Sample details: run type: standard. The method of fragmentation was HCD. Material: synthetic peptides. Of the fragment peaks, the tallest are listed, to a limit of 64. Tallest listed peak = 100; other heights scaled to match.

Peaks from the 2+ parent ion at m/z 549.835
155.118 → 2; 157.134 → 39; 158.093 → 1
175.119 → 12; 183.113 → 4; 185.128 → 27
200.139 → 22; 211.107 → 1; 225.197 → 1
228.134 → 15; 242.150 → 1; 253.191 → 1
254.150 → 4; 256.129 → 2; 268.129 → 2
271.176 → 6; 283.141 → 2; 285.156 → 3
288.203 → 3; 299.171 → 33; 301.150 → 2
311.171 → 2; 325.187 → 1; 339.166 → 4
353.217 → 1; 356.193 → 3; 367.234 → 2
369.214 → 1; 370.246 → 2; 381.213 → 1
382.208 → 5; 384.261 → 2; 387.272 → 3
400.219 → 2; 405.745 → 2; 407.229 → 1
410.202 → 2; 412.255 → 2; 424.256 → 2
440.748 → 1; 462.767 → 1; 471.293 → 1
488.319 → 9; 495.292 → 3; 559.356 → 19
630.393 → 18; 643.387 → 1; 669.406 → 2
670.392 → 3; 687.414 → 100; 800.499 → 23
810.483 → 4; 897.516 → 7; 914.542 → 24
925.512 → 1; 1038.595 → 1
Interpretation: ALNLGAATVLR (prob. 99%)
Modifications: none
Monoisotopic mass: 1097.6557 Da
Explained intensity: 87%
Bonds covered: 9 of 10
Annotation: 157.134: a2 | 158.093: y1-NH3 | 175.119: y1 | 185.128: b2 | 200.139: internal LN-CO | 228.134: internal LN | 242.150: internal LGA | 271.176: a3 | 285.156: internal NLG | 288.203: y2 | 299.171: b3 | 301.150: internal GAAT | 356.193: internal NLGA | 370.246: y3-NH3 | 384.261: a4 | 387.272: y3 | 412.255: b4 | 471.293: y4-NH3 | 488.319: y4 | 559.356: y5 | 630.393: y6 | 669.406: y7-H2O | 670.392: y7-NH3 | 687.414: y7 | 800.499: y8 | 897.516: y9-NH3 | 914.542: y9